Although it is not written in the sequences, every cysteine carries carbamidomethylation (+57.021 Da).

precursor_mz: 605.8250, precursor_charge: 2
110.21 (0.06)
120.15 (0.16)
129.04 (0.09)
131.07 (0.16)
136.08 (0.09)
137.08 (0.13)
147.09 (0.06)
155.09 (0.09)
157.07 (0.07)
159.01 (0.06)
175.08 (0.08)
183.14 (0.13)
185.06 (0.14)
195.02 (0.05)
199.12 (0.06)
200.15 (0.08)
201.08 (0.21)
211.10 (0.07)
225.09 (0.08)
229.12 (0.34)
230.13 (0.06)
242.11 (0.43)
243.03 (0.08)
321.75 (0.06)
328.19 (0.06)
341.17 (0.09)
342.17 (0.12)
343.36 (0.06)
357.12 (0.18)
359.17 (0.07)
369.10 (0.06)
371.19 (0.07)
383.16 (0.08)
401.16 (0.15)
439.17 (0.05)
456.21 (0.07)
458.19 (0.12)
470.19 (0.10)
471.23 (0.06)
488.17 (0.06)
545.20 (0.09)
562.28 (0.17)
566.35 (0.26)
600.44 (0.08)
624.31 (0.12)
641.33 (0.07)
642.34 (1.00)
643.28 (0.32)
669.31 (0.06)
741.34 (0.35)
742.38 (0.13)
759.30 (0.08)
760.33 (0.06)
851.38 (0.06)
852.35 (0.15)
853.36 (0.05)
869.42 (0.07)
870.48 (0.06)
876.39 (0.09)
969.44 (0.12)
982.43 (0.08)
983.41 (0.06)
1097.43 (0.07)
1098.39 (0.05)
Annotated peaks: y1 (155.09); y2 (242.11); y3 (371.19); y4 (458.19); y5 (545.20); y6 (642.34); y6^2+ (321.75); y7 (741.34); y8 (869.42); y9 (982.43); y10 (1097.43); b2 (229.12); b3 (342.17); b4 (470.19); b9 (969.44); y1-18 (137.08); y2-17 (225.09); y6-18 (624.31); y8-18 (851.38); y8-17 (852.35); b2-18 (211.10); a2 (201.08); y6 M+1 (643.28); y7 M+1 (742.38); y8-17 M+1 (853.36); y9 M+1 (983.41); y10 M+1 (1098.39)
ID: IDLQVPSSESK(+8.01) (confidence 99%)
PTMs: a heavy SILAC label on K11
Elemental formula: C45[13C]6H87N11[15N]2O20
Theoretical neutral mass: 1209.6332 Da
Bond coverage: 10 of 10
Protein match: RNA polymerase-associated protein RTF1 homolog (RTF1, Q92541)
Residues: 668-678

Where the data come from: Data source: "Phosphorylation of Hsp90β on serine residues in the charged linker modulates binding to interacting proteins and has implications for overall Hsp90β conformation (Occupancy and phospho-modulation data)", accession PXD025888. The sample under study is from Homo sapiens. What were the spectra measured on? Orbitrap Fusion. Fragments were measured at unit resolution, so match them within 0.5 m/z.